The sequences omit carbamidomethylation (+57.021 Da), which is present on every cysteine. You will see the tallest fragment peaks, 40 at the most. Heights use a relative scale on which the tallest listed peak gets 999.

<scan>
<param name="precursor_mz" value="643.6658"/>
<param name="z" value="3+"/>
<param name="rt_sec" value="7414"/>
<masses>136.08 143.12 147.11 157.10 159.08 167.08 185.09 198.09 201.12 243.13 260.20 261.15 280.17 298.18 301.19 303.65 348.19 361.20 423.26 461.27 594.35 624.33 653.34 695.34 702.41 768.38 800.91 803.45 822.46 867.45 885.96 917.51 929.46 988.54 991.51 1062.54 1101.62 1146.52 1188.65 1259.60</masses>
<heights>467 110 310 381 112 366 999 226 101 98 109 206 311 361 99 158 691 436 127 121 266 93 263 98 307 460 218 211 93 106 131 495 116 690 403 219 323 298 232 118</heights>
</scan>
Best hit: NLIETVEKFLTYSDEK
Match probability: 60%
Annotated peaks:
136.08 → imm(Y)
147.11 → y1+
653.34 → b6-NH3+
1259.60 → y10+

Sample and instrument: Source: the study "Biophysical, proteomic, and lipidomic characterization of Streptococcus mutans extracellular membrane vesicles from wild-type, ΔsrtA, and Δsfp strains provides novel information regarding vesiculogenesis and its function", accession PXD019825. Sample organism: Streptococcus mutans serotype C. The sample: material: cytoplasmic membrane; medium: Terleckyj defined medium; genotype: sfp deletion. enzyme=trypsin. Measured on Q Exactive HF.